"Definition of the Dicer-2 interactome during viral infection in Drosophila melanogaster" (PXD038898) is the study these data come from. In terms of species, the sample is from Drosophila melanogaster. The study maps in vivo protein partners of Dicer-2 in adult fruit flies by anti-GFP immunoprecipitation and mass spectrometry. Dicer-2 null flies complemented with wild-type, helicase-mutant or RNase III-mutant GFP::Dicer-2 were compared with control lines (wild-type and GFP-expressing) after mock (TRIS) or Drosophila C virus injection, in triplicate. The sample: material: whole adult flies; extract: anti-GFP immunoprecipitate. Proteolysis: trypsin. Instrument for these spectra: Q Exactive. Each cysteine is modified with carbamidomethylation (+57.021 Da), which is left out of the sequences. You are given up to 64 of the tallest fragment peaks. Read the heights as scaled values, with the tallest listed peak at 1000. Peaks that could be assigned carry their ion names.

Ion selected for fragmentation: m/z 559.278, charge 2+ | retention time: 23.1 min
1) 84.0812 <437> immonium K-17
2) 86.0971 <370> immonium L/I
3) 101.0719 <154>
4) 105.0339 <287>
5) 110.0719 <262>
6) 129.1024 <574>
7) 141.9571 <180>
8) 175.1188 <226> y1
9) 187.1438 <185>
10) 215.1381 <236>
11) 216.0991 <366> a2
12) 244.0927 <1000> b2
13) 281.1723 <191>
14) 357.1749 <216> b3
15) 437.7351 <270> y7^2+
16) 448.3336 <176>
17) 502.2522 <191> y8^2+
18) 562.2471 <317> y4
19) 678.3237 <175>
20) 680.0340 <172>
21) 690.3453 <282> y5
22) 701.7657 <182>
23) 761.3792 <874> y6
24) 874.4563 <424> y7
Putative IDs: {"NEIAKEEER": 0.99}
Modified residues: none | Monoisotopic mass: 1116.5411 Da | Bond coverage: 6 of 8 | Neutral mass: 1116.541 Da | Order not fixed by the main ion series: none